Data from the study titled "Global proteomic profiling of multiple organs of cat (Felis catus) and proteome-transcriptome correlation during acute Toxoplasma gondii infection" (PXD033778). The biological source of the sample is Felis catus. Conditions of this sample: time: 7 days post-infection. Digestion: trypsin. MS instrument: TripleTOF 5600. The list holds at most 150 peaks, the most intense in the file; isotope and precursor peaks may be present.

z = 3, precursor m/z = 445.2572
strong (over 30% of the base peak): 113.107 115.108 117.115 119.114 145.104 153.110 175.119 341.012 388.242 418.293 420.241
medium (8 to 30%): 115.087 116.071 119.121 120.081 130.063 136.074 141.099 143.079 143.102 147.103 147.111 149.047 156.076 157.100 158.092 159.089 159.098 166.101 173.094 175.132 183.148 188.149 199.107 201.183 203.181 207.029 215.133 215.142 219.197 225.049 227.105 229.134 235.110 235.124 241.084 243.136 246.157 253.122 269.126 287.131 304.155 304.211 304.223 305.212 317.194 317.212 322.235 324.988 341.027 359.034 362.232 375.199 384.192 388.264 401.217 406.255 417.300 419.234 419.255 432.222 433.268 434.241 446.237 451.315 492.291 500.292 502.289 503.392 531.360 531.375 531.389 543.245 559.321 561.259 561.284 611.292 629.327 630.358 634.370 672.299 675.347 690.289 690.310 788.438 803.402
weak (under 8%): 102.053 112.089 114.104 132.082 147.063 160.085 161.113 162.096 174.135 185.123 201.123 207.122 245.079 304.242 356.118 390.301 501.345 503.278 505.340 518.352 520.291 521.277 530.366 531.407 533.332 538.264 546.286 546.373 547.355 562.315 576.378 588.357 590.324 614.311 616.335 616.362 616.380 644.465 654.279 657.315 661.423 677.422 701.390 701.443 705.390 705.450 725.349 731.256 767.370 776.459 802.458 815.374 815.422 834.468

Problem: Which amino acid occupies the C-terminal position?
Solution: Arginine, R.

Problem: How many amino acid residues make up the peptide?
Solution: Peptide length = 9 residues.

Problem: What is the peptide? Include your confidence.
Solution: [iTRAQ8plex]-LLLEEDAAR
Conf.: very strong

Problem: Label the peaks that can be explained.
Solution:
418.293,b1
117.115,reporter
113.107,reporter
115.108,reporter
175.119,y1
119.114,reporter
317.194,y3
158.092,y1-NH3
305.212,cleaved tag
432.222,y4
119.121,reporter
159.098,y3^2+
531.375,b2
690.310,y6
229.134,y2-NH3
803.402,y7
543.245,y5-H2O
672.299,y6-H2O
246.157,y2
561.259,y5
503.392,a2
390.301,a1
114.104,reporter
644.465,b3
Probable co-eluting peptide: [iTRAQ8plex]-DITAALAAER (3+, m/z 445.59): y3 375.199, y4 446.237, y5 559.321, y6 630.358, b3 634.370